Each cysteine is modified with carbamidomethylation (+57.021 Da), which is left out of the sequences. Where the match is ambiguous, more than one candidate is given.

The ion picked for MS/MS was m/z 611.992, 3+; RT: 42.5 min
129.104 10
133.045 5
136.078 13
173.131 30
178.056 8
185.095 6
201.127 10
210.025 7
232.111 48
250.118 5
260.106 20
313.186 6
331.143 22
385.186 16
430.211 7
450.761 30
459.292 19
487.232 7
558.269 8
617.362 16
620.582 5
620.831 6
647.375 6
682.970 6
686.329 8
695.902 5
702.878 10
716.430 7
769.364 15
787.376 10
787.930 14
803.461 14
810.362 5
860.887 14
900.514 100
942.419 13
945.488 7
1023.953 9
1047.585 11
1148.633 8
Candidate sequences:
- CVAVGAQTFPSVSAPSKK [0.99]
PTMs: only the fixed ones; Formula: C80H132N22O25S; Calculated mass: 1832.9455 Da; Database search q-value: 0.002; Taxon: Homo sapiens; Precursor neutral mass: 1832.954 Da
Explained peaks: a1 (133.045), a2 (232.111), b2 (260.106), int. PSK (313.186), b3 (331.143), b4 (430.211), y9^2 (450.761), y4 (459.292), b5 (487.232), b6 (558.269), y6 (617.362), b7 (686.329), y14^2 (702.878), y7 (716.430), b8-18 (769.364), b8 (787.376), y16^2 (787.930), y8 (803.461), y9 (900.514), y10 (1047.585), y11 (1148.633)

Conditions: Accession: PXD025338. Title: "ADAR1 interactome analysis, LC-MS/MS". Origin (species): Homo sapiens. Sample conditions: strain: HEK-293T; material: cells. Enzyme used for proteolysis: trypsin. Fragment spectra were generated by HCD and measured on Q Exactive.